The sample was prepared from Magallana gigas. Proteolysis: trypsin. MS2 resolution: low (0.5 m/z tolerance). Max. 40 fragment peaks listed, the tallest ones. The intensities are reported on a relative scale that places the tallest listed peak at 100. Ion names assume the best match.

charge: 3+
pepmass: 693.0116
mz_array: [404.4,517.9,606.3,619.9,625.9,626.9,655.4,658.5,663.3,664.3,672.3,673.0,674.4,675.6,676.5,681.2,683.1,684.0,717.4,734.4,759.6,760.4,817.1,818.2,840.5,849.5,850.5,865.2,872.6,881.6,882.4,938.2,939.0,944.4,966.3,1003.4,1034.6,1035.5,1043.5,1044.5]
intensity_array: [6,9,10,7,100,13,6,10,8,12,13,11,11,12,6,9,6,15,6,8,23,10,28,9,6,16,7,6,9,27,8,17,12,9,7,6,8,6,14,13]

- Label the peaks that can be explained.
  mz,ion
606.3,y6
734.4,y7 +Q
849.5,y8 +D
1034.6,y10 +GK
517.9,y10^2
759.6,y14^2
817.1,y15^2 +D
881.6,y16^2 +E
938.2,y17^2 +L
625.9,y17^3
944.4,b8
1043.5,b9 +V
672.3,b12^2 +GKD
966.3,b18^2
717.4,y7-NH3
872.6,y16-H2O^2
664.3,y18^3 or b12-NH3^2
850.5,y8 iso1
1035.5,y10 iso1

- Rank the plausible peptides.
  SDLEDERVVGKDQGMSLAK [99%]

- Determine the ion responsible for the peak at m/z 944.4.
  Peak at m/z 944.4, assigned b8: the first 8 residues (SDLEDERV), charge 1+.

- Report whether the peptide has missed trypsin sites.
  Yes: after R7 and K11 (2 in all).